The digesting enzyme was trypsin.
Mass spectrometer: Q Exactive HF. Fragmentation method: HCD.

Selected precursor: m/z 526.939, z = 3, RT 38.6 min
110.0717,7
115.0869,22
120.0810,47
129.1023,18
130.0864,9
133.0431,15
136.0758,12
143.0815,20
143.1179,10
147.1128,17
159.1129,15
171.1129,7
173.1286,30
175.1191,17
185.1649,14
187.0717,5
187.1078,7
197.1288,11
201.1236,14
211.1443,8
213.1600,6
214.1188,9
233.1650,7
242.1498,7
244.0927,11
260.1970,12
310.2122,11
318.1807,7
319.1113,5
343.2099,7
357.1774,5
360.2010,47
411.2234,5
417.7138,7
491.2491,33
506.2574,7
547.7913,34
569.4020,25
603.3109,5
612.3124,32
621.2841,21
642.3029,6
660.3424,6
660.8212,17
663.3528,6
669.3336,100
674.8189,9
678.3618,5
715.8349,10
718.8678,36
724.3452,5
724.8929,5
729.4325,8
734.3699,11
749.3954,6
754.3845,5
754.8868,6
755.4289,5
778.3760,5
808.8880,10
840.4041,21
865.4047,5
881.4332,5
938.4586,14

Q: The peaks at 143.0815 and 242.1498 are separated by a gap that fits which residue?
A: The residue mass of valine (V) is 99.0684, which matches the gap of 99.0683.

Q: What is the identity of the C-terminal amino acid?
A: Arginine (R)

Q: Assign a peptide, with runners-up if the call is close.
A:
1) AAVNELFDYGRPAR, probability 99%

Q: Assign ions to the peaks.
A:
- y1, 175.1191
- y3, 343.2099
- y6 2+, 360.2010
- y7 2+, 417.7138
- y8 2+, 491.2491
- y9 2+, 547.7913
- y10 2+, 612.3124
- y11 2+, 669.3336
- y12 2+, 718.8678
- y13 2+, 754.3845
- b2, 143.0815
- b3, 242.1498
- y10-H2O 2+, 603.3109
- y11-NH3 2+, 660.8212
- a2, 115.0869
- int(AV-CO), 143.1179
- int(AV), 171.1129
- int(VN), 214.1188
- int(NE), 244.0927
- int(NEL), 357.1774
- imm F, 120.0810
- imm Y, 136.0758
- y13 2+ isotope, 754.8868

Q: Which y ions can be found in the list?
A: y1, y3, y6, y7, y8, y9, y10, y11, y12 and y13.

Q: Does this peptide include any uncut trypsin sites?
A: No missed cleavages.

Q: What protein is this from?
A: Bifunctional pyr operon transcriptional regulator/uracil phosphoribosyltransferase PyrR (pyrR, Q0K7N1), residues 107 to 120.